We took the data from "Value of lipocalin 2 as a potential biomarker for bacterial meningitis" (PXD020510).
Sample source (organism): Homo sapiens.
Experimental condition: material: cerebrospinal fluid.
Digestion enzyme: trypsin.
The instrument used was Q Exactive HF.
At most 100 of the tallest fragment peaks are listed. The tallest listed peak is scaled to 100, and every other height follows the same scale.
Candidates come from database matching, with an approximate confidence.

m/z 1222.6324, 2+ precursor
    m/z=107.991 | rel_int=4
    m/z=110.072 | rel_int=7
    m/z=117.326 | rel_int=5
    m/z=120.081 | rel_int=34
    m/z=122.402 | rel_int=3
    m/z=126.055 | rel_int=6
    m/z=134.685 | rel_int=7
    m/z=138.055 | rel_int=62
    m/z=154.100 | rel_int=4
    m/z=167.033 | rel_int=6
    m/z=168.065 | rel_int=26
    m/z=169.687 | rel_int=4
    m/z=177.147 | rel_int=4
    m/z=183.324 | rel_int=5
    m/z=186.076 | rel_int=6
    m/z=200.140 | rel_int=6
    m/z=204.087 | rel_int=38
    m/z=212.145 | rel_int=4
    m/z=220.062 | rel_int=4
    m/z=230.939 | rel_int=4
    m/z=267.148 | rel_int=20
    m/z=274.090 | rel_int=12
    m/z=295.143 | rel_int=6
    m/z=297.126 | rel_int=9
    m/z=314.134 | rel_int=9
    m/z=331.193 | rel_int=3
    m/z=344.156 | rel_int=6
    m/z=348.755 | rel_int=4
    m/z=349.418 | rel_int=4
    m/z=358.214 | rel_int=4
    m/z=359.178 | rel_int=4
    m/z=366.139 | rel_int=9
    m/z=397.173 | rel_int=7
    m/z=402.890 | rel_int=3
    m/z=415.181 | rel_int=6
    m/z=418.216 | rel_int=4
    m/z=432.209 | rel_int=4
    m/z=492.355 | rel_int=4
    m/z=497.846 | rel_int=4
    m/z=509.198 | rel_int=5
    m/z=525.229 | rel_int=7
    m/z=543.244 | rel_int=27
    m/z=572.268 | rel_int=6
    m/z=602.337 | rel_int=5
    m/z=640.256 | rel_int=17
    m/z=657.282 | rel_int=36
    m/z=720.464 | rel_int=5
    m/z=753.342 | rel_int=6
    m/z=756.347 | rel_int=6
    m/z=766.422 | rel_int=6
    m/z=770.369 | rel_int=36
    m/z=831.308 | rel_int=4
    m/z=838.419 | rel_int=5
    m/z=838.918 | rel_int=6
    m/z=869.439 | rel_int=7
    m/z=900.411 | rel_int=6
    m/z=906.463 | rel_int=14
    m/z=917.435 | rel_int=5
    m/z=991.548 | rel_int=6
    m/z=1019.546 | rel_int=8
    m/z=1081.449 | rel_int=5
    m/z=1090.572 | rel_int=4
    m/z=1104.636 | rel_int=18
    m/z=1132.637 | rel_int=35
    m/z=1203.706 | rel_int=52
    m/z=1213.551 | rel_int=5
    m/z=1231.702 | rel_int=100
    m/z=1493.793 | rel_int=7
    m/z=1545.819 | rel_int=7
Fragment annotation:
297.13 → y2+ +FM
1213.55 → y10+
418.22 → b3+ +FNR
906.46 → b7+
1019.55 → b8+ +I
1132.64 → b9+ +I
1231.70 → b10+ +V
991.55 → a8+
1104.64 → a9+
1203.71 → a10+
314.13 → internal PTD
344.16 → internal TQN
358.21 → internal PFL
415.18 → internal PTDT
602.34 → internal PFLMI
657.28 → internal PTDTQN
120.08 → immonium F
Peptide: FNRPFLMIIVPTDTQNIFFM
Match confidence: 85%
Modified residues: none
Molecular formula: C116H174N26O28S2
Theoretical neutral mass: 2443.2432 Da
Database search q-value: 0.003
Specificity: one end was not made by the enzyme